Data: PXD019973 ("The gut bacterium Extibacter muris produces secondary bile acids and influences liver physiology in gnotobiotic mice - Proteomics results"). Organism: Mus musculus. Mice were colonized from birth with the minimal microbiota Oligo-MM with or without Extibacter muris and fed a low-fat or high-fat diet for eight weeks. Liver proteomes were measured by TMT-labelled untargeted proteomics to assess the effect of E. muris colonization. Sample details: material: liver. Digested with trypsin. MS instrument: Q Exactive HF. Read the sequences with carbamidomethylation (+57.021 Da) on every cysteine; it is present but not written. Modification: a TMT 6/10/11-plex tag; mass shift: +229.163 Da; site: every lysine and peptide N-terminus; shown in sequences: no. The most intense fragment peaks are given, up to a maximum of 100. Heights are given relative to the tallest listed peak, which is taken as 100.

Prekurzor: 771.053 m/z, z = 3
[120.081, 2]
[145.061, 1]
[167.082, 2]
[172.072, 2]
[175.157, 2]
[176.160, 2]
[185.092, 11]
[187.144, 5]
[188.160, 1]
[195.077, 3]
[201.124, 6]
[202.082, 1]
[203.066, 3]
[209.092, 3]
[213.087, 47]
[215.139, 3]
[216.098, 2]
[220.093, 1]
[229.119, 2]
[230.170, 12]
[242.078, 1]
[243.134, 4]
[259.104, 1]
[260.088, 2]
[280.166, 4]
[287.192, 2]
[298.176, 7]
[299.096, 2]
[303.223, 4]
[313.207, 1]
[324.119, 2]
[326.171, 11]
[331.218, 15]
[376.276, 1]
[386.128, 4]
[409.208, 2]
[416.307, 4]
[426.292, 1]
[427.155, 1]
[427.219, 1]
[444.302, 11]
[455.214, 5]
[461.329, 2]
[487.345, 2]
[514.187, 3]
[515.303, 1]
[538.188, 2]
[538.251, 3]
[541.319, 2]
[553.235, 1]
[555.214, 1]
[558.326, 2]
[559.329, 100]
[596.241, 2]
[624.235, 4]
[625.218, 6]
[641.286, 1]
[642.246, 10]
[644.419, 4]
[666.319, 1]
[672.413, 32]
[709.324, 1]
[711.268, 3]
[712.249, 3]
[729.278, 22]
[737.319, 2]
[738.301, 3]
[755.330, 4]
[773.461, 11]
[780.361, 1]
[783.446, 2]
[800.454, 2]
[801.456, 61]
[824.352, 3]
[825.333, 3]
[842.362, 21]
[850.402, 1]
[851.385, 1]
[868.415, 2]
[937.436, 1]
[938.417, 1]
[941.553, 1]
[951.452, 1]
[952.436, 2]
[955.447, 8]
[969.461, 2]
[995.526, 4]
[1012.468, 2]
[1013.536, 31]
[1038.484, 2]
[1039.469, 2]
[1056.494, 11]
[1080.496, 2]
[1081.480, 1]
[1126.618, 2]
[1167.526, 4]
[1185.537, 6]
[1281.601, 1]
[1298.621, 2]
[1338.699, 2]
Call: no reliable match